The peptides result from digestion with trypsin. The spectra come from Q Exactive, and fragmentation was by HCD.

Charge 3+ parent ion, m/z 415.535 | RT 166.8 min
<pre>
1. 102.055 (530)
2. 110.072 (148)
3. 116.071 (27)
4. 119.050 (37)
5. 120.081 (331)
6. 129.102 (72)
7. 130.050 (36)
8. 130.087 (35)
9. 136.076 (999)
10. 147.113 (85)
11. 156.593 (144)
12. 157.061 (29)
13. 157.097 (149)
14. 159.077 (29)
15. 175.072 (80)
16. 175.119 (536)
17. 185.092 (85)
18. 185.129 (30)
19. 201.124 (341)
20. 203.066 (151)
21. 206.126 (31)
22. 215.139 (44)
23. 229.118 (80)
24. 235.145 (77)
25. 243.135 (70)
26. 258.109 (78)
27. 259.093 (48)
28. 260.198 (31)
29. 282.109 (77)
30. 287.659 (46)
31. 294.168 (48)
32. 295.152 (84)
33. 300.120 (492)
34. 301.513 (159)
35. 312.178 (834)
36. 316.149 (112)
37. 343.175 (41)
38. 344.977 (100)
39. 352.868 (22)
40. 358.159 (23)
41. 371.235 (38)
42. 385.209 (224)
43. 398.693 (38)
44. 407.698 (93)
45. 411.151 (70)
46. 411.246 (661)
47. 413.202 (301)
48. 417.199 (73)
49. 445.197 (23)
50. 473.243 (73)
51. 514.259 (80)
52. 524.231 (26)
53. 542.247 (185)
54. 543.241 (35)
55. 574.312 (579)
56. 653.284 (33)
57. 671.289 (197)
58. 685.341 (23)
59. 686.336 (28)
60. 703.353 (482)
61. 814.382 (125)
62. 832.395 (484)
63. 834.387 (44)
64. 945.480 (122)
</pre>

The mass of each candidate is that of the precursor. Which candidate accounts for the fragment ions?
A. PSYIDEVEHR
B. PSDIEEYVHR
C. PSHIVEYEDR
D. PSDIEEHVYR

B, sequence PSDIEEYVHR.

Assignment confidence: very strong
Matched peaks: [(102.055, "imm E"), (110.072, "imm H"), (136.076, "imm Y"), (156.593, "y2^2"), (157.097, "a2"), (175.072, "internal-SD-CO"), (175.119, "y1"), (185.092, "b2"), (201.124, "internal-DI-CO"), (203.066, "internal-SD"), (206.126, "y3^2"), (215.139, "internal-IE-CO"), (229.118, "internal-DI"), (243.135, "internal-IE"), (259.093, "internal-EE"), (282.109, "b3-H2O"), (287.659, "y4^2"), (294.168, "y2-H2O"), (295.152, "y2-NH3"), (300.120, "b3"), (312.178, "y2"), (316.149, "internal-SDI"), (343.175, "y5-H2O^2"), (358.159, "internal-DIE"), (385.209, "a4"), (407.698, "y6-H2O^2"), (411.246, "y3"), (413.202, "b4"), (473.243, "y7^2"), (524.231, "b5-H2O"), (542.247, "b5"), (574.312, "y4"), (653.284, "b6-H2O"), (671.289, "b6"), (685.341, "y5-H2O"), (703.353, "y5"), (814.382, "y6-H2O"), (832.395, "y6"), (945.480, "y7")]